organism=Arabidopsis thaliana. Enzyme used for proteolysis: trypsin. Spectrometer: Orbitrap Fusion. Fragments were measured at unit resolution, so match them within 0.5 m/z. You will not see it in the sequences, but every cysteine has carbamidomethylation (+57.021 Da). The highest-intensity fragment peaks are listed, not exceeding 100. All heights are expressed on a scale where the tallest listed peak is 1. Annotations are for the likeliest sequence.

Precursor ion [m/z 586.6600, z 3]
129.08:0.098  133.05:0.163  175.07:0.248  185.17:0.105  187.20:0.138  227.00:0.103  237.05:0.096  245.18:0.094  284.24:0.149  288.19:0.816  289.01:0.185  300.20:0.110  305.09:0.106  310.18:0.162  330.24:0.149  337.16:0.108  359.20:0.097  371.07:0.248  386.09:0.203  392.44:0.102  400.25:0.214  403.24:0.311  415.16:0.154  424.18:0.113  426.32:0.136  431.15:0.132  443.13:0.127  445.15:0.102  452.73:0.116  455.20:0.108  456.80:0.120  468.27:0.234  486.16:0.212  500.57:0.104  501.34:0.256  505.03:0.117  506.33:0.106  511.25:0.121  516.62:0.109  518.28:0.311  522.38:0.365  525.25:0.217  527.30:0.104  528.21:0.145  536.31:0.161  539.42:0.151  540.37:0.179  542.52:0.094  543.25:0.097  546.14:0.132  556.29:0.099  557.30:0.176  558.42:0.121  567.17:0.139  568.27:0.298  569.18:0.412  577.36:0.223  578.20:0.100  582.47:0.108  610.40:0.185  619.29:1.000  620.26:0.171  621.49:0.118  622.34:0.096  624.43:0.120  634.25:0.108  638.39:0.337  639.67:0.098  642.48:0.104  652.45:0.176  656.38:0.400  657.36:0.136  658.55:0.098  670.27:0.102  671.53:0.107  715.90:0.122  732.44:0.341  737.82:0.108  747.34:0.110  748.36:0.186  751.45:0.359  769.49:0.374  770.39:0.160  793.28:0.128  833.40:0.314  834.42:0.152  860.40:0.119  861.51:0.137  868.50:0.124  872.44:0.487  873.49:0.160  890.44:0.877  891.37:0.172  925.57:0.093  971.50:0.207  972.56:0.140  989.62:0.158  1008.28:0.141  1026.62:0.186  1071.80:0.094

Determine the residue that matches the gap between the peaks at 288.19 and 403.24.
The difference is 115.05, which corresponds to aspartate (D), residue mass 115.03.

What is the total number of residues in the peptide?
Number of residues: 16.

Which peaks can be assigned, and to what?
175.07: y1+ +R
288.19: y2+ +L
403.24: y3+ +D
518.28: y4+ +D
619.29: y5+ +T
732.44: y6+ +I
833.40: y7+ +T
890.44: y8+ +G
187.20: b3++ +EDK
486.16: b4+ +I
557.30: b5+ +A
656.38: b6+ +V
769.49: b7+ +L
868.50: b8+ +V
925.57: b9+ +G
1026.62: b10+ +T
468.27: b4-H2O+
638.39: b6-H2O+
751.45: b7-H2O+
620.26: y5+ iso1
657.36: b6+ iso1
770.39: b7+ iso1
834.42: y7+ iso1
891.37: y8+ iso1

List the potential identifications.
EDKIAVLVGTITDDLR
Conf.: 99%

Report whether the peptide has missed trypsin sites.
Yes: after K3 (1 in all).